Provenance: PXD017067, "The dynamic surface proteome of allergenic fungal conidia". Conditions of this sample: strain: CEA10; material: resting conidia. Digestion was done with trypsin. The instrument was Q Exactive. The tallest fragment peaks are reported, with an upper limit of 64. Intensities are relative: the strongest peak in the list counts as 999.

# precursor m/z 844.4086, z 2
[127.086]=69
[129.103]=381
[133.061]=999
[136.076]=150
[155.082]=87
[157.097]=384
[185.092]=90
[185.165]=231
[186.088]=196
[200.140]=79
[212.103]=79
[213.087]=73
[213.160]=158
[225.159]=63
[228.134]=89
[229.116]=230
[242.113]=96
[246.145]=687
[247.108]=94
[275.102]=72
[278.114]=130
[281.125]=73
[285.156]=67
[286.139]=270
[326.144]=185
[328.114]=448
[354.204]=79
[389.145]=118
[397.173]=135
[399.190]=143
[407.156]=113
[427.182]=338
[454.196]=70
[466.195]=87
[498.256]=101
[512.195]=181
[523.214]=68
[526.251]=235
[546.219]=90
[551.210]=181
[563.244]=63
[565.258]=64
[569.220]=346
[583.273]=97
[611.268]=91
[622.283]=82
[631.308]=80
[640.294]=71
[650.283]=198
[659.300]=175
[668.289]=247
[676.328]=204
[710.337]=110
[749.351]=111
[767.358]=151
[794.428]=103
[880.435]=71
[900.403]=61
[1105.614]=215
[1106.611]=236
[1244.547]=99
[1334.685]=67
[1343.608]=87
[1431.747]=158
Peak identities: 133.061 -> y_1; 246.145 -> y_2; 157.097 -> b_2; 286.139 -> b_3; 563.244 -> b_5; 676.328 -> b_6; 1244.547 -> b_12; 1343.608 -> b_13; 228.134 -> y_2-H2O; 229.116 -> y_2-NH3; 546.219 -> b_5-NH3; 659.300 -> b_6-NH3; 900.403 -> b_9-NH3; 129.103 -> a_2; 242.113 -> internal-GPS; 285.156 -> internal-NIG; 328.114 -> internal-PDD; 389.145 -> internal-EYN-H2O; 397.173 -> internal-PSPD; 407.156 -> internal-EYN; 427.182 -> internal-PDDV; 512.195 -> internal-PSPDD; 526.251 -> internal-PDDVV; 611.268 -> internal-PSPDDV; 136.076 -> imm. Y
Candidate: GVEYNIGPSPDDVVIN - very strong
Formula: C74H114N18O27; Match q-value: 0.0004; Precursor neutral mass: 1686.803 Da; Order taken from the database: G1-V2, Y4-N5, G7-D12